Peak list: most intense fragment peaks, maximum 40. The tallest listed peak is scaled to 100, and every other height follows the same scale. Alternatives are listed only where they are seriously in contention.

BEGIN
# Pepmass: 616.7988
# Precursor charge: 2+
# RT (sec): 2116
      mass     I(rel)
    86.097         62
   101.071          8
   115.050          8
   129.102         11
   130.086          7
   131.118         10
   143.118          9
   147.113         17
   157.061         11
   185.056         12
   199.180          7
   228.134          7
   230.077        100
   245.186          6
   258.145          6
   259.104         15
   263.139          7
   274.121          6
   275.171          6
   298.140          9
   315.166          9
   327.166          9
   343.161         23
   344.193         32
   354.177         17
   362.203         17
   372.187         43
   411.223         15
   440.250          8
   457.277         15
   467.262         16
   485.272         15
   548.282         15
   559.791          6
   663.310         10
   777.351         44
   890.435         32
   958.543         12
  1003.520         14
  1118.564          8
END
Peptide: NN(deam)LLNDWSQK
Conf.: 75%
Alternatives: N(deam)NLLNDWSQK - 25%
Positional isomers that this scan does not fully resolve.
Source protein: 26S proteasome non-ATPase regulatory subunit 12 (PSMD12, O00232) | Location: 422-431 | Organism: Homo sapiens
Peak identities (first sequence): immonium L/I (86.10); immonium Q (101.07); y1-H2O (129.10); y1-NH3 (130.09); y1 (147.11); internal LN (228.13); b2 (230.08); y2-NH3 (258.15); y2 (275.17); a3 (315.17); b3 (343.16); y3-H2O (344.19); y3 (362.20); y4 (548.28); y5 (663.31); y6 (777.35); y7 (890.44); y8 (1003.52)

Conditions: Sample origin: Homo sapiens. Sample conditions: run type: fraction series; strain: Hep3B; material: cells; health: hepatocellular carcinoma; method: Q Exactive, data-dependent LC-MS/MS; fraction: fraction 2. Precursors were fragmented using HCD.